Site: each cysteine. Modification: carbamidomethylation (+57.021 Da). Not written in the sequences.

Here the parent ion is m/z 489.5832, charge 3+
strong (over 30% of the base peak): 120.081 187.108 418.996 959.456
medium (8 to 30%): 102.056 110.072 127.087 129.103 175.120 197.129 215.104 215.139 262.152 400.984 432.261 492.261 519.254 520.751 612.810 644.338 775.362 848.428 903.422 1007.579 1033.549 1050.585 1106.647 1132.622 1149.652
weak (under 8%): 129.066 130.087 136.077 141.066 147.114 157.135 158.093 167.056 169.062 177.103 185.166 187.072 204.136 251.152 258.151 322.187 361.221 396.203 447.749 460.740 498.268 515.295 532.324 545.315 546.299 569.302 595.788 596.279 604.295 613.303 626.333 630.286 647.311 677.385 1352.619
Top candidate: ELALHQQQSQER
Confidence in the match: very strong
Alternatives: n/a
Chemical formula: C60H99N21O22 | Monoisotopic mass: 1465.7274 Da | Error: +0.3 ppm | Bond coverage: 7 of 11 | Protein match: DNA repair protein RecN (recN, A0A7H8UE94) | Position in protein: 172-183 | Observed mass: 1465.728 Da
Interpreted peaks:
102.056 → a1
110.072 → imm(H)
158.093 → y1-NH3
175.120 → y1
215.139 → a2
322.187 → ALH internal
519.254 → y4
520.751 → y8++
546.299 → b5-H2O
604.295 → y10-NH3++
612.810 → y10++
630.286 → y5-NH3
647.311 → y5
775.362 → y6
903.422 → y7

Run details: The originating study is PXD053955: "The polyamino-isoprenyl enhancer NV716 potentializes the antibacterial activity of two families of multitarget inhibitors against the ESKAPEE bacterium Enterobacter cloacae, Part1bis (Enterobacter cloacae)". The sample was prepared from Enterobacter cloacae. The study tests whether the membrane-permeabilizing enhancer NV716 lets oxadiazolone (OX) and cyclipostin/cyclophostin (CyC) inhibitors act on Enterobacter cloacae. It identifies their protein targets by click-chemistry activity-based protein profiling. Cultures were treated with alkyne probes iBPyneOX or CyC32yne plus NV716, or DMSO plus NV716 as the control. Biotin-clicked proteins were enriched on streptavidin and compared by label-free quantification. The proteins were cleaved with trypsin. Acquisition was done on Q Exactive Plus. Charge deconvolution was applied to those fragments whose charge was readable.